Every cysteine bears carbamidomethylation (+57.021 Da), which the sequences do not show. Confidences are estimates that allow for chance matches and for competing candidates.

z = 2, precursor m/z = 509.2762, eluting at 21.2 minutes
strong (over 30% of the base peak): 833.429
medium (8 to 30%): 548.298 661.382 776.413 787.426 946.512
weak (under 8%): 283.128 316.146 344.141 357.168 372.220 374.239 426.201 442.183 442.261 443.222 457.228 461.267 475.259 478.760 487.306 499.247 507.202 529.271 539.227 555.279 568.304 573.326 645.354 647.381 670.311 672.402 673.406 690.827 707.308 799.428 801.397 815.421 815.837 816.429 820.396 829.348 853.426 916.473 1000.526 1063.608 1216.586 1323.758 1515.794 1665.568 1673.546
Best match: ALGDISSLNK
ID confidence: 99%
Also possible: n/a
Modifications: none
Molecular formula: C43H76N12O16
Theoretical neutral mass: 1016.5502 Da
Precursor error: -12.2 ppm
Matched intensity: 67%
Protein: Nuclear segregation protein (PDIGIT_LOCUS7696, A0A9W4UHY6)
Location: 156-165
Precursor neutral mass: 1016.538 Da
Residues the ladder does not order: L8-K10
Annotation: 374.239 [y3] | 461.267 [y4] | 548.298 [y5] | 661.382 [y6] | 776.413 [y7] | 833.429 [y8] | 946.512 [y9] | 815.421 [y8-H2O] | 853.426 [b9-H2O] | 316.146 [internal DIS]

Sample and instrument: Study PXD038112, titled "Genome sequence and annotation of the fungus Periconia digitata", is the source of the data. This one is from Periconia digitata. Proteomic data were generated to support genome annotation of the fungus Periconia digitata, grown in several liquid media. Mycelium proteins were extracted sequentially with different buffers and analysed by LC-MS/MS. Experimental condition: strain: Y3 (CNCM I-4278); material: mycelium. Digestion of the proteins employed trypsin. Acquired on timsTOF Pro.